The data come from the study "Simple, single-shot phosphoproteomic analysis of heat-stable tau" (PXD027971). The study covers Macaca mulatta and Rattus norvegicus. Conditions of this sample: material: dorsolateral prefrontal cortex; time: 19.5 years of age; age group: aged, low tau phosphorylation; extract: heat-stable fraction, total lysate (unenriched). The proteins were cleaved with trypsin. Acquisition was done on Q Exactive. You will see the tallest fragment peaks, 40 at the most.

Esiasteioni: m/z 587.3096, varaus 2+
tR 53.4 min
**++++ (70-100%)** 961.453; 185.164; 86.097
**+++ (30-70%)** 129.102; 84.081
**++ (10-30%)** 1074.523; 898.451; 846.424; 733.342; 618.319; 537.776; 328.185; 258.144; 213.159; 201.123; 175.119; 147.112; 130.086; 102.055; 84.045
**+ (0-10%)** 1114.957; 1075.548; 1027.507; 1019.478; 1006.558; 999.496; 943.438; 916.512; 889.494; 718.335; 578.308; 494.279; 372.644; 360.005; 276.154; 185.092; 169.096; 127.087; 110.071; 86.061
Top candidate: VIDIDRGEEK
Probability correct: 99%
Lower-ranked matches: -
Modifications: none
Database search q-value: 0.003
Residues the ladder does not order: R6-E8
Assignments: {"185.164": "a2+", "961.453": "y8+", "86.097": "L/I immonium", "129.102": "y1-H2O+", "84.081": "K-NH3 immonium", "147.112": "y1+", "846.424": "y7+", "213.159": "b2+", "258.144": "y2-H2O+", "1074.523": "y9+", "328.185": "b3+", "898.451": "b8+", "130.086": "y1-NH3+", "102.055": "E immonium", "84.045": "E-H2O immonium", "537.776": "y9++", "733.342": "y6+", "618.319": "y5+", "1027.507": "b9+", "276.154": "y2+", "943.438": "y8-H2O+", "578.308": "precursor-H2O++"}